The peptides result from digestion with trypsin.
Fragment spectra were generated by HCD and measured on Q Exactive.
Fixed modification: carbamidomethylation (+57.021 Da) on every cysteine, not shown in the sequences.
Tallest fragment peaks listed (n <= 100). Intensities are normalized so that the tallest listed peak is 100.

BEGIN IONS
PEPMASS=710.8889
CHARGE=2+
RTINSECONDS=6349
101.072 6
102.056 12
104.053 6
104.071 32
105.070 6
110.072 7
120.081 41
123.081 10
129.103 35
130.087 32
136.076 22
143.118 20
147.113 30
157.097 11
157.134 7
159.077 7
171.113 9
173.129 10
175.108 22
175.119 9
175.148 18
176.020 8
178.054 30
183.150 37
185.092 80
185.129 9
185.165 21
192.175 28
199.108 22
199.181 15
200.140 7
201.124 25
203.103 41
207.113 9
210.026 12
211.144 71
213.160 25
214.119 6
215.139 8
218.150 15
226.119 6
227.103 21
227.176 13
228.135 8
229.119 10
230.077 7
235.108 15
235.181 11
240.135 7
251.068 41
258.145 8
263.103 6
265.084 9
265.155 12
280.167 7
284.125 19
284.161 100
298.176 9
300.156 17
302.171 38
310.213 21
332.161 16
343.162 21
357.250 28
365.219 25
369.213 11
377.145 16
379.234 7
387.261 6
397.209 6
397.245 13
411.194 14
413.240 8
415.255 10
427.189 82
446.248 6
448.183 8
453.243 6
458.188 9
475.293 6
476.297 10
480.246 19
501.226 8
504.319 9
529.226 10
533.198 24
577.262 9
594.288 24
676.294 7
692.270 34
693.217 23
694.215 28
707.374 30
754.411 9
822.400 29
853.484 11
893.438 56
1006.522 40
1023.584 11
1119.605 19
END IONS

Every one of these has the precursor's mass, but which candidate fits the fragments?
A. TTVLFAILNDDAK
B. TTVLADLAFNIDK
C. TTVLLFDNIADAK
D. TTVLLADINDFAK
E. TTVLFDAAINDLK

Option D.

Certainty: 99%
Ions assigned: {"imm F": 120.081, "y1-H2O": 129.103, "y1-NH3": 130.087, "y1": 147.113, "a2": 175.108, "b2-H2O": 185.092, "y2-H2O": 200.140, "y2-NH3": 201.124, "b2": 203.103, "y2": 218.150, "b3-H2O": 284.161, "int. LAD": 300.156, "b3": 302.171, "int. DIN": 343.162, "y3": 365.219, "int. NDF": 377.145, "a4": 387.261, "b4-H2O": 397.245, "int. LLAD": 413.240, "b4": 415.255, "int. NDFA": 448.183, "int. DIND": 458.188, "y4": 480.246, "y5-NH3": 577.262, "y5": 594.288, "y6": 707.374, "y7": 822.400, "y8": 893.438, "y9": 1006.522, "y10": 1119.605}